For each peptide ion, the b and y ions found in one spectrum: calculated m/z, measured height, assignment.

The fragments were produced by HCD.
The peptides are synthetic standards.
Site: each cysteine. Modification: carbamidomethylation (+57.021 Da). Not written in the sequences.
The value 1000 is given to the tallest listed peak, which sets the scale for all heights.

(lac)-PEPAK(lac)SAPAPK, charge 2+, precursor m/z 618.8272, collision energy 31
147.113   104 y1, 170.081   1000 b1, 244.166   573 y2
299.124   88 b2, 315.203   37 y3, 385.724   10 y7++
396.177   67 b3, 412.255   199 y4, 421.243   5 y8++
467.214   27 b4, 469.769   238 y9++, 483.293   87 y5
570.325   129 y6, 667.330   9 b5, 770.441   56 y7
841.478   67 y8, 938.531   121 y9, 1067.573   19 y10
1090.542   2 b10

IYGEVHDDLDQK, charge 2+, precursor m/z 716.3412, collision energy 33
147.113   530 y1, 275.171   429 y2, 277.155   330 b2
334.176   237 b3, 390.198   146 y3, 435.701   165 y7++
463.219   152 b4, 485.235   91 y8++, 503.282   167 y4
562.287   31 b5, 578.267   413 y10++, 618.309   200 y5
659.799   591 y11++, 733.336   385 y6, 814.373   111 b7
870.395   894 y7, 929.400   267 b8, 969.464   354 y8
1042.484   154 b9, 1098.506   83 y9, 1155.528   1000 y10
1157.511   493 b10, 1285.570   115 b11, 1318.591   286 y11

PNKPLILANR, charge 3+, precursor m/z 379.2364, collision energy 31
175.119   614 y1, 212.103   779 b2, 219.129   7 b4++
237.145   140 y4++, 275.671   29 b5++, 289.162   46 y2
293.687   18 y5++, 332.213   74 b6++, 340.198   153 b3
350.229   35 y6++, 360.199   685 y3, 437.251   17 b4
473.283   1000 y4, 519.825   19 y9++, 550.335   104 b5
586.367   263 y5, 663.419   113 b6, 699.451   26 y6
796.504   176 y7

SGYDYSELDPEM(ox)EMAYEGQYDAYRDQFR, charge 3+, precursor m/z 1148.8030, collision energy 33
175.119   406 y1, 308.124   304 b3, 423.151   663 b4
450.246   312 y3, 586.214   216 b5, 955.474   368 y7
1208.004   1000 y19++

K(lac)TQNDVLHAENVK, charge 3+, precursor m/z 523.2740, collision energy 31
147.113   1000 y1, 246.181   90 y2, 302.171   345 b2
330.153   196 b5++, 349.185   511 y6++, 360.224   159 y3
405.727   304 y7++, 430.230   135 b3, 455.261   245 y8++
489.267   585 y4, 512.775   100 y9++, 544.273   107 b4
560.304   382 y5, 569.796   296 y10++, 633.826   160 y11++
659.299   261 b5, 661.820   115 b11++, 684.349   361 y12++
697.363   976 y6, 810.447   433 y7, 871.452   22 b7
909.515   59 y8, 1024.542   96 y9, 1138.585   197 y10